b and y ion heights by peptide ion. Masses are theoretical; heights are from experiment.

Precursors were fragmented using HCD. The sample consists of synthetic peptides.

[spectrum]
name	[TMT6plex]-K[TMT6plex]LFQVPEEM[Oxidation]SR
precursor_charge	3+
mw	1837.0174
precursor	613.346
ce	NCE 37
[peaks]
175.119 [120] = y(1)
262.151 [70] = y(2)
294.218 [140] = b(1)^2
350.760 [170] = b(2)^2
382.666 [40] = y(6)^2
409.186 [20] = y(3)
424.294 [360] = b(3)^2
488.323 [1000] = b(4)^2
537.857 [480] = b(5)^2
538.229 [30] = y(4)
587.428 [60] = b(1)
650.905 [180] = b(7)^2
667.272 [20] = y(5)
700.512 [30] = b(2)
715.426 [120] = b(8)^2
764.324 [130] = y(6)
847.581 [50] = b(3)
863.393 [20] = y(7)
975.639 [120] = b(4)
991.451 [10] = y(8)
1074.708 [50] = b(5)

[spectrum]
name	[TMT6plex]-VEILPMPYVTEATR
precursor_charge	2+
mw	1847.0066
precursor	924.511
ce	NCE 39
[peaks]
175.119 [190] = y(1)
276.167 [40] = y(2)
329.239 [320] = b(1)
347.204 [150] = y(3)
458.281 [1000] = b(2)
476.246 [30] = y(4)
571.365 [500] = b(3)
577.294 [40] = y(5)
676.362 [20] = y(6)
684.449 [360] = b(4)
781.502 [30] = b(5)
912.543 [130] = b(6)
936.479 [60] = y(8)
1067.519 [10] = y(9)
1164.572 [210] = y(10)
1277.656 [60] = y(11)
1390.740 [20] = y(12)
1519.782 [20] = y(13)

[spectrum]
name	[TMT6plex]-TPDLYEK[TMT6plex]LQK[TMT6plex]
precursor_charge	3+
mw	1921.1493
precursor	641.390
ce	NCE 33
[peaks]
331.218 [650] = b(1)
376.276 [210] = y(1)
487.842 [270] = y(4)^2
504.334 [160] = y(2)
543.298 [420] = b(3)
552.363 [120] = y(5)^2
617.418 [120] = y(3)
633.895 [140] = y(6)^2
653.376 [170] = b(7)^2
656.382 [70] = b(4)
690.437 [780] = y(7)^2
709.918 [100] = b(8)^2
747.950 [40] = y(8)^2
773.948 [90] = b(9)^2
796.477 [1000] = y(9)^2
819.445 [30] = b(5)
948.488 [60] = b(6)
974.676 [20] = y(4)

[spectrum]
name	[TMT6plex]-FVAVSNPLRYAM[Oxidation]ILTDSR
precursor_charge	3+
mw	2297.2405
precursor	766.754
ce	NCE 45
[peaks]
175.119 [220] = y(1)
262.151 [1000] = y(2)
377.178 [50] = y(3)
377.239 [240] = b(1)
476.307 [170] = b(2)
478.226 [20] = y(4)
547.344 [270] = b(3)
591.310 [40] = y(5)
607.366 [40] = b(9)^2
646.413 [150] = b(4)
688.898 [20] = b(10)^2
704.394 [40] = y(6)
724.417 [70] = b(11)^2
733.445 [100] = b(5)
847.488 [170] = b(6)
944.540 [10] = b(7)
1057.624 [20] = b(8)

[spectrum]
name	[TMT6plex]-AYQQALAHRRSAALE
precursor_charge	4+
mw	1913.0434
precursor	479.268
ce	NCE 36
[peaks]
148.060 [300] = y(1)
261.145 [50] = y(2)
301.207 [790] = b(1)
332.182 [10] = y(3)
464.271 [810] = b(2)
470.260 [50] = y(8)^2
504.618 [10] = b(11)^3
505.778 [210] = y(9)^2
528.297 [50] = b(12)^3
551.976 [200] = b(13)^3
562.320 [690] = y(10)^2
589.671 [40] = b(14)^3
592.329 [470] = b(3)
597.839 [1000] = y(11)^2
646.352 [30] = y(6)
661.868 [540] = y(12)^2
720.388 [70] = b(4)
725.897 [20] = y(13)^2
791.942 [10] = b(12)^2
827.460 [10] = b(13)^2

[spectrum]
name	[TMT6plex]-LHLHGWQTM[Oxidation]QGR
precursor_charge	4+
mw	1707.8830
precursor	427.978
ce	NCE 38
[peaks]
175.119 [220] = y(1)
232.140 [350] = y(2)
240.660 [120] = b(2)^2
297.202 [20] = b(3)^2
304.645 [20] = y(5)^2
343.254 [390] = b(1)
360.199 [610] = y(3)
365.732 [290] = b(4)^2
367.877 [20] = b(7)^3
394.242 [630] = b(5)^2
480.313 [1000] = b(2)
487.282 [180] = b(6)^2
507.234 [130] = y(4)
551.311 [130] = b(7)^2
593.397 [500] = b(3)
608.282 [60] = y(5)
730.456 [90] = b(4)
787.478 [50] = b(5)

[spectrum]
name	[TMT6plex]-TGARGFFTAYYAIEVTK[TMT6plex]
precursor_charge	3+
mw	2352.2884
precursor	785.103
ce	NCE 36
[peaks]
239.165 [10] = y(2)^2
308.192 [20] = b(4)^2
331.218 [30] = b(1)
376.276 [470] = y(1)
388.239 [10] = b(2)
410.237 [10] = b(6)^2
477.323 [690] = y(2)
483.772 [20] = b(7)^2
534.295 [110] = b(8)^2
569.814 [410] = b(9)^2
576.392 [560] = y(3)
615.378 [20] = b(4)
651.346 [790] = b(10)^2
705.434 [770] = y(4)
732.877 [790] = b(11)^2
768.396 [1000] = b(12)^2
818.518 [400] = y(5)
824.938 [250] = b(13)^2
889.459 [230] = b(14)^2
889.556 [210] = y(6)
938.993 [60] = b(15)^2
966.536 [20] = b(7)
989.517 [20] = b(16)^2
1012.046 [30] = y(16)^2
1052.619 [150] = y(7)
1067.583 [60] = b(8)
1138.621 [160] = b(9)
1215.682 [40] = y(8)
1286.719 [20] = y(9)
1301.684 [180] = b(10)
1464.747 [60] = b(11)
1534.835 [20] = y(11)
1535.784 [110] = b(12)
1648.869 [20] = b(13)
1777.911 [10] = b(14)

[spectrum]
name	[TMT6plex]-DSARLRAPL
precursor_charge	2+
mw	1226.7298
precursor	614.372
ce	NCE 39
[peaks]
132.102 [20] = y(1)
229.155 [490] = y(2)
300.192 [80] = y(3)
330.187 [80] = b(4)^2
345.197 [320] = b(1)
398.761 [30] = y(7)^2
432.229 [70] = b(2)
442.277 [1000] = y(8)^2
464.780 [270] = b(6)^2
500.298 [110] = b(7)^2
503.266 [90] = b(3)
548.825 [250] = b(8)^2
569.377 [110] = y(5)
659.367 [50] = b(4)
772.451 [50] = b(5)
796.515 [20] = y(7)
883.547 [140] = y(8)

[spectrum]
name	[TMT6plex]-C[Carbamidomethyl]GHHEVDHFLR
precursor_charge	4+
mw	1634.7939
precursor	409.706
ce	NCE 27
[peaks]
175.119 [320] = y(1)
218.139 [70] = y(3)^2
286.669 [360] = y(4)^2
288.203 [470] = y(2)
292.644 [120] = b(3)^2
344.182 [50] = y(5)^2
351.514 [620] = y(8)^3
361.174 [170] = b(4)^2
390.201 [70] = b(1)
393.716 [40] = y(6)^2
397.200 [40] = y(9)^3
401.184 [260] = b(8)^3
425.695 [390] = b(5)^2
435.271 [910] = y(3)
447.222 [150] = b(2)
458.238 [180] = y(7)^2
475.229 [170] = b(6)^2
526.767 [350] = y(8)^2
532.743 [1000] = b(7)^2
572.330 [120] = y(4)
584.281 [380] = b(3)
601.272 [160] = b(8)^2
687.357 [90] = y(5)
786.426 [40] = y(6)
915.468 [50] = y(7)

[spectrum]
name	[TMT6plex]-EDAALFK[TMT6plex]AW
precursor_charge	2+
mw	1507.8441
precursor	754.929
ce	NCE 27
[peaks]
359.213 [120] = b(1)
474.240 [500] = b(2)
545.277 [100] = b(3)
616.314 [150] = b(4)
617.366 [460] = b(7)^2
633.392 [130] = y(3)
652.884 [1000] = b(8)^2
729.398 [250] = b(5)
780.461 [240] = y(4)
876.466 [130] = b(6)
893.545 [130] = y(5)
964.582 [110] = y(6)
1035.619 [580] = y(7)
1150.646 [260] = y(8)

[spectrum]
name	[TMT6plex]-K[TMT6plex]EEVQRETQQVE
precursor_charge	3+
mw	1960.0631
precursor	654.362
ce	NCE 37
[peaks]
148.060 [711] = y(1)
247.129 [369] = y(2)
294.218 [132] = b(1)^2
358.739 [342] = b(2)^2
375.187 [53] = y(3)
423.260 [579] = b(3)^2
472.794 [316] = b(4)^2
536.824 [342] = b(5)^2
587.428 [53] = b(1)
614.874 [132] = b(6)^2
679.396 [105] = b(7)^2
729.919 [263] = b(8)^2
793.949 [816] = b(9)^2
845.513 [79] = b(3)
857.978 [1000] = b(10)^2
889.437 [79] = y(7)
907.512 [26] = b(11)^2
944.582 [53] = b(4)
1017.496 [79] = y(8)
1116.564 [105] = y(9)
1245.607 [53] = y(10)
1374.650 [53] = y(11)

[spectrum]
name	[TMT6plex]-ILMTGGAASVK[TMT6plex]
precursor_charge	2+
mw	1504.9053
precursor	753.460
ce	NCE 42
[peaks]
343.254 [1000] = b(1)
376.276 [690] = y(1)
456.338 [660] = b(2)
475.344 [170] = y(2)
562.376 [230] = y(3)
587.379 [300] = b(3)
633.413 [130] = y(4)
688.427 [100] = b(4)
704.450 [60] = y(5)
745.448 [60] = b(5)
761.472 [80] = y(6)
802.469 [140] = b(6)
818.493 [140] = y(7)
873.507 [130] = b(7)
919.541 [120] = y(8)
944.544 [80] = b(8)
1031.576 [60] = b(9)
1050.582 [70] = y(9)
1130.644 [10] = b(10)
1163.666 [80] = y(10)

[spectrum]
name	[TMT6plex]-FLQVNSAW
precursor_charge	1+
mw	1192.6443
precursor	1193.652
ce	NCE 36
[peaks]
205.097 [20] = y(1)
377.239 [700] = b(1)
490.323 [630] = b(2)
618.381 [1000] = b(3)
717.450 [210] = b(4)
831.493 [260] = b(5)
918.525 [130] = b(6)
989.562 [30] = b(7)

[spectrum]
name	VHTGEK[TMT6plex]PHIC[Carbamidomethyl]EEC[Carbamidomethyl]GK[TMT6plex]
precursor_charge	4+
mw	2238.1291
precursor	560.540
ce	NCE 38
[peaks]
237.135 [1000] = b(2)
297.168 [120] = y(3)^2
338.182 [90] = b(3)
372.543 [80] = b(8)^3
376.276 [320] = y(1)
433.297 [950] = y(2)
441.256 [130] = b(6)^2
489.782 [30] = b(7)^2
506.225 [70] = y(6)^2
506.596 [40] = b(11)^3
558.312 [220] = b(8)^2
572.637 [60] = y(10)^3
593.328 [870] = y(3)
614.854 [70] = b(9)^2
634.659 [150] = y(12)^3
668.341 [630] = y(13)^3
679.823 [110] = y(9)^2
714.028 [50] = y(14)^3
722.370 [380] = y(4)
759.390 [50] = b(11)^2
851.413 [210] = y(5)
881.504 [50] = b(6)
1011.444 [280] = y(6)
1124.528 [80] = y(7)